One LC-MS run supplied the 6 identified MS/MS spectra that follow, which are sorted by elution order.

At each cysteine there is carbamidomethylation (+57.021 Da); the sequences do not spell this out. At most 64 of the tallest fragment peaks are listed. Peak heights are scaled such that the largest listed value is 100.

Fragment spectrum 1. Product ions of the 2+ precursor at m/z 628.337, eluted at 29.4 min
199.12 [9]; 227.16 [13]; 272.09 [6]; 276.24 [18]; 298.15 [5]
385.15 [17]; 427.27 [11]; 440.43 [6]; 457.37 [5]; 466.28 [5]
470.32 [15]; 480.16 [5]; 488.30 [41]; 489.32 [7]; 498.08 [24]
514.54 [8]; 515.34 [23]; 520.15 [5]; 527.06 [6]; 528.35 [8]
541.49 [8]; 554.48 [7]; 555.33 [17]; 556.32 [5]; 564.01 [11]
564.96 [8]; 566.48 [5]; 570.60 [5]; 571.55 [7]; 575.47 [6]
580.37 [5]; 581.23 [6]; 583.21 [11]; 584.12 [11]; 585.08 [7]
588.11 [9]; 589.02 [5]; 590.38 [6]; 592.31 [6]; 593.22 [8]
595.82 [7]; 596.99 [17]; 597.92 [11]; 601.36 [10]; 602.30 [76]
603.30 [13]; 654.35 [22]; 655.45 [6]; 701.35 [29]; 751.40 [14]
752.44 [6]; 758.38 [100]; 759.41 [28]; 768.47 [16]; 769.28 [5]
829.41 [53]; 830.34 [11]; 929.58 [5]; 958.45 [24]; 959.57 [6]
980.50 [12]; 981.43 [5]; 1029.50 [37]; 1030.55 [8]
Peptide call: LLAEAGVNPDTR 0.99
Calculated mass: 1254.6568 Da; Explained intensity: 70%; Bond coverage: 8 of 11
Annotation:
  758.38 y7
  602.30 y5
  829.41 y8
  488.30 y4
  1029.50 y10
  701.35 y6
  759.41 y7 isotope
  958.45 y9
  515.34 y10++
  654.35 b7
  276.24 y2
  555.33 b6
  768.47 b8
  470.32 a5
  751.40 b8-NH3
  227.16 b2
  603.30 y5 isotope
  980.50 b10
  830.34 y8 isotope
  427.27 b4
  199.12 a2
  1030.55 y10 isotope
  489.32 y4 isotope
  959.57 y9 isotope
  752.44 b8-NH3 isotope
  655.45 b7 isotope
  556.32 b6 isotope
  298.15 b3
  769.28 b8 isotope
  981.43 b10 isotope

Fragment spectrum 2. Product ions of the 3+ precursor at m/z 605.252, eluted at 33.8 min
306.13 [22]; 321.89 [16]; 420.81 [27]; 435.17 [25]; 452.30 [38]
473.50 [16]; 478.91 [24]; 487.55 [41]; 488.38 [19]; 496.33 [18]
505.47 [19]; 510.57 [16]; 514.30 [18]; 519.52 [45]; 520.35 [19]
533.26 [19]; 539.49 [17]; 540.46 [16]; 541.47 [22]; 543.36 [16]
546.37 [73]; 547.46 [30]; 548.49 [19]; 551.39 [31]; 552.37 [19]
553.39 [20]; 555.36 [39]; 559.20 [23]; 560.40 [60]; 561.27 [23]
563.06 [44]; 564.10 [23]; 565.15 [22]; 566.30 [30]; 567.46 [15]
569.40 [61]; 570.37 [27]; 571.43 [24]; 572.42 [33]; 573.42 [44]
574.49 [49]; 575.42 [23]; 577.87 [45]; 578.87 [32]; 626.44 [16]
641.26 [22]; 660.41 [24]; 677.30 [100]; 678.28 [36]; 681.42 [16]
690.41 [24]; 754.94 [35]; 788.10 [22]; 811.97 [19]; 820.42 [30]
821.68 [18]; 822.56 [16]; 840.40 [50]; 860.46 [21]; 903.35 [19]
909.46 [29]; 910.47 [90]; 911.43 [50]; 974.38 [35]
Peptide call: THNAGCFDAYNQEMR 0.99
Calculated mass: 1812.7308 Da; Explained intensity: 31%; Bond coverage: 8 of 14
Annotation:
  677.30 y5
  569.40 b10++
  840.40 y6
  487.55 b9++
  452.30 b8++
  678.28 y5 isotope
  974.38 b9
  754.94 b13++
  820.42 b14++
  420.81 y6++
  435.17 y3
  690.41 b12++
  641.26 b6
  306.13 y2
  903.35 b8
  681.42 b12-H2O++
  626.44 b11++

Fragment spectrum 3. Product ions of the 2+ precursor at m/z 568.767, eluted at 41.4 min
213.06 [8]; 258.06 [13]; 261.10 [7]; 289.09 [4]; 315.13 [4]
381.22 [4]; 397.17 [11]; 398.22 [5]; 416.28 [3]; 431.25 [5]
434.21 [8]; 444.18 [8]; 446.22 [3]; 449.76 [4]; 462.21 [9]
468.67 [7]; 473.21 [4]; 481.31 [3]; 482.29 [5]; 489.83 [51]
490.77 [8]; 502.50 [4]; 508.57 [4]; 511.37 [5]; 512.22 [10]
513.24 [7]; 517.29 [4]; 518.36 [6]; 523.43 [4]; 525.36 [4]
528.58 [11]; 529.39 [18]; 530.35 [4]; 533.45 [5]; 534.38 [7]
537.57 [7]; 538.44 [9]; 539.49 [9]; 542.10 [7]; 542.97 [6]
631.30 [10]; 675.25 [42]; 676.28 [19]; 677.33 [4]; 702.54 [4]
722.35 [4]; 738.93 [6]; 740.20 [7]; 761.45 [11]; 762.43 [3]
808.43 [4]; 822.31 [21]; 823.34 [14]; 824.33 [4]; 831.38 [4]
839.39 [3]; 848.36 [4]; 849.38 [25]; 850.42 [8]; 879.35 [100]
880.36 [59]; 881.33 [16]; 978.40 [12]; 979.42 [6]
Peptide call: TGVGFYDYSK 0.99
Calculated mass: 1135.5186 Da; Explained intensity: 57%; Bond coverage: 6 of 9
Annotation:
  879.35 y7
  880.36 y7 isotope
  489.83 y8++
  675.25 y5
  822.31 y6
  676.28 y5 isotope
  823.34 y6 isotope
  258.06 b3
  978.40 y8
  397.17 y3
  512.22 y4
  462.21 b5
  444.18 b5-H2O
  434.21 a5
  740.20 b7
  979.42 y8 isotope
  722.35 b7-H2O
  315.13 b4

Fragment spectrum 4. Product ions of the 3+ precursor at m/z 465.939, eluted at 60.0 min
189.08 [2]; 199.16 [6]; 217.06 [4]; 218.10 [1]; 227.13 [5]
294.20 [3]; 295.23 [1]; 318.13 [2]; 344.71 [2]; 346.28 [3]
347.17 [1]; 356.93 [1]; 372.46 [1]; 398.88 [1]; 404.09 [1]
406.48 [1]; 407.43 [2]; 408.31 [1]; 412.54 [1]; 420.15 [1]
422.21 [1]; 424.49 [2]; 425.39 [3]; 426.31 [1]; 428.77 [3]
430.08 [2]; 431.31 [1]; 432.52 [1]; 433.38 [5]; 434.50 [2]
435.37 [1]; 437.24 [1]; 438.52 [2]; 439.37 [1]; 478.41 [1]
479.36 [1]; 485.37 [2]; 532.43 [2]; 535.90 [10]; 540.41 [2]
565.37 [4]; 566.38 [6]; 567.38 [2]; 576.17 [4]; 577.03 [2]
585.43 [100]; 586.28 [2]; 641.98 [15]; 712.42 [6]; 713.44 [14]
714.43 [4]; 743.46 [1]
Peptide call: ILVTLLHEMQAK 0.99
Calculated mass: 1394.7956 Da; Explained intensity: 57%; Bond coverage: 5 of 11
Annotation:
  585.43 y10++
  641.98 y11++
  535.90 y9++
  199.16 a2
  227.13 b2
  428.77 y7++
  346.28 y3

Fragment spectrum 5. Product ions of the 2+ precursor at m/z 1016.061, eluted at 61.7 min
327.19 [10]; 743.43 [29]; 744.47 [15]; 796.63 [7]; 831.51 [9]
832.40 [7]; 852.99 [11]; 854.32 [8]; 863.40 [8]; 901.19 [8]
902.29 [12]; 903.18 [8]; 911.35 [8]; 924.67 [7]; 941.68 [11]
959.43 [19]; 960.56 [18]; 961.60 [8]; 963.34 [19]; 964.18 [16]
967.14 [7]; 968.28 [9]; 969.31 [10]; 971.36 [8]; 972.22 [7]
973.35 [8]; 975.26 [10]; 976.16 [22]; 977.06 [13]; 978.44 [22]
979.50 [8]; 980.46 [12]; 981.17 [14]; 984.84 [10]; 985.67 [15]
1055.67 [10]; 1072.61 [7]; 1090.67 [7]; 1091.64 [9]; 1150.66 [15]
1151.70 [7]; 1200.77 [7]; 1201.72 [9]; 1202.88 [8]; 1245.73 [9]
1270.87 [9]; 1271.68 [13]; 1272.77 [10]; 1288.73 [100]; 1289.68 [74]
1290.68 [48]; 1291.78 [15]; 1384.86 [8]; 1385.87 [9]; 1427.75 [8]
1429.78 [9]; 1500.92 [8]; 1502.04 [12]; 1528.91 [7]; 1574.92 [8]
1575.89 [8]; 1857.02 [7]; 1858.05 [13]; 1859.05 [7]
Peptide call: VINLFRPTMGASQITVQR 0.99
Calculated mass: 2030.1095 Da; Explained intensity: 46%; Bond coverage: 9 of 17
Annotation:
  1288.73 y12
  1289.68 y12 isotope
  743.43 b6
  959.43 y9
  1271.68 y12-NH3
  902.29 y8
  852.99 y15++
  941.68 b8
  327.19 b3
  1272.77 y12-NH3 isotope
  1055.67 b9-NH3
  831.51 y7
  1500.92 a14
  1574.92 y14-NH3
  1427.75 y13-NH3
  1575.89 y14-NH3 isotope
  903.18 y8 isotope
  901.19 y16-H2O++
  1857.02 b17
  1090.67 y10
  796.63 y14++
  1200.77 b11
  924.67 b8-NH3
  1528.91 b14

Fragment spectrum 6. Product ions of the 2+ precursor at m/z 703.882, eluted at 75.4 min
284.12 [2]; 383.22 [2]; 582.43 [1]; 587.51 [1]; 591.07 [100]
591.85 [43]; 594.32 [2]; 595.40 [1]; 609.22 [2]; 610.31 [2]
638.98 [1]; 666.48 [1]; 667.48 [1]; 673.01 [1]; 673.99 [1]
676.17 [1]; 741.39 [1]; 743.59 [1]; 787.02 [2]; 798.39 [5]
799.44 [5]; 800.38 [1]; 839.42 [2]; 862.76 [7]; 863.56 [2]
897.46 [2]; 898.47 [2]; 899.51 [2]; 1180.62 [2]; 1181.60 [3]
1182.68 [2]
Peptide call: LIPWVGFGYAQR 0.90
Calculated mass: 1405.7507 Da; Explained intensity: 55%; Bond coverage: 4 of 11
Annotation:
  591.07 y10++
  798.39 y7
  897.46 y8
  1180.62 y10
  594.32 y5

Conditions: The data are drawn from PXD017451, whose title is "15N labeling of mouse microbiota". Proteolytic enzyme: trypsin. Spectra from LTQ Orbitrap Elite, fragmentation method CID. Fragment m/z values are accurate only to about 0.5.